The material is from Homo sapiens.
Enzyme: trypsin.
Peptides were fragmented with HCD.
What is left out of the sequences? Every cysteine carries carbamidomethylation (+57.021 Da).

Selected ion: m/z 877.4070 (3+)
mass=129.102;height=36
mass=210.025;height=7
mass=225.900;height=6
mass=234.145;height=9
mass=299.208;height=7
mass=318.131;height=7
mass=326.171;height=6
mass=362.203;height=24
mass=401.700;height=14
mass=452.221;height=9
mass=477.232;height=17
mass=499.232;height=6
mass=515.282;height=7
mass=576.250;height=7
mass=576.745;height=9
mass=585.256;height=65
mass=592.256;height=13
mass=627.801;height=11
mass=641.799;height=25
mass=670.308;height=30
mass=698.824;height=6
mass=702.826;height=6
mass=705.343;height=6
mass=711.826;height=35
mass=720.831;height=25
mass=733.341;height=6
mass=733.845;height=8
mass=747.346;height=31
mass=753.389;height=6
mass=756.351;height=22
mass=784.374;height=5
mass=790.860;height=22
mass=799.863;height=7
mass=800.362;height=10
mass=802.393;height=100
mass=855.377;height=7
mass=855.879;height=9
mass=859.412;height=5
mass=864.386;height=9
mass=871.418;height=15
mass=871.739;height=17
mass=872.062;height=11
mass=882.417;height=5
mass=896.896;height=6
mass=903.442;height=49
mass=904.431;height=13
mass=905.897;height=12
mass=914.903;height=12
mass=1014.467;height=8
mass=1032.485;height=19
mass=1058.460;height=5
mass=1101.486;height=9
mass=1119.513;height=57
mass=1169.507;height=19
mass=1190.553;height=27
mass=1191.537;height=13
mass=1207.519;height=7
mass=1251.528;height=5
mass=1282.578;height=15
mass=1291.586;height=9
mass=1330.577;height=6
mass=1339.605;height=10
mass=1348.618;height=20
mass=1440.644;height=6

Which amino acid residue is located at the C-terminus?
Lysine (K)

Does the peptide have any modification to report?
Yes. Modification list: deamidation on N9.

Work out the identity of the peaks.
y(2) +SK = 234.145, y(4) +GA = 362.203, y(5) +D = 477.232, y(6) +D = 592.256, y(7) +L = 705.343, y(8) +P = 802.393, y(8)²⁺ = 401.700, y(9) +T = 903.442, y(9)²⁺ = 452.221, y(10) +E = 1032.485, y(11) +S = 1119.513, y(12) +A = 1190.553, y(13) +T = 1291.586, y(14) +G = 1348.618, y(21)²⁺ = 1058.460, b(3) +KAV = 299.208, b(5) +TD = 515.282, b(7) +TH = 753.389, b(8) +E = 882.417, b(9)²⁺ +N[+0.9840] = 499.232, b(11) +GD = 1169.507, b(11)²⁺ = 585.256, b(12) +L = 1282.578, b(12)²⁺ = 641.799, b(13) +G = 1339.605, b(13)²⁺ = 670.308, b(14) +T = 1440.644, b(14)²⁺ = 720.831, b(15)²⁺ +A = 756.351, b(16)²⁺ +S = 799.863, b(17)²⁺ +E = 864.386, b(18)²⁺ +T = 914.903, y(1)-H2O = 129.102, y(8)-H2O = 784.374, y(10)-H2O = 1014.467, y(24)-NH3²⁺ = 1207.519, b(11)-H2O²⁺ = 576.250, b(11)-NH3²⁺ = 576.745, b(14)-H2O²⁺ = 711.826, b(15)-H2O²⁺ = 747.346, b(16)-H2O²⁺ = 790.860, b(17)-H2O²⁺ = 855.377, b(17)-NH3²⁺ = 855.879, b(18)-H2O²⁺ = 905.897, precursor-NH3³⁺ = 871.739, internal TDT = 318.131, internal PLD = 326.171, b(16)²⁺ 13C = 800.362

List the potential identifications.
KAVTDTHEN[+0.9840]GDLGTASETPLDDGASK [98%]

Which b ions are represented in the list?
b3, b5, b7, b8, b9, b11, b12, b13, b14, b15, b16, b17 and b18.

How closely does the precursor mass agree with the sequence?
theoretical_mz=877.4070; error=0.0 ppm.

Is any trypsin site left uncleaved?
1, C-terminal to K1.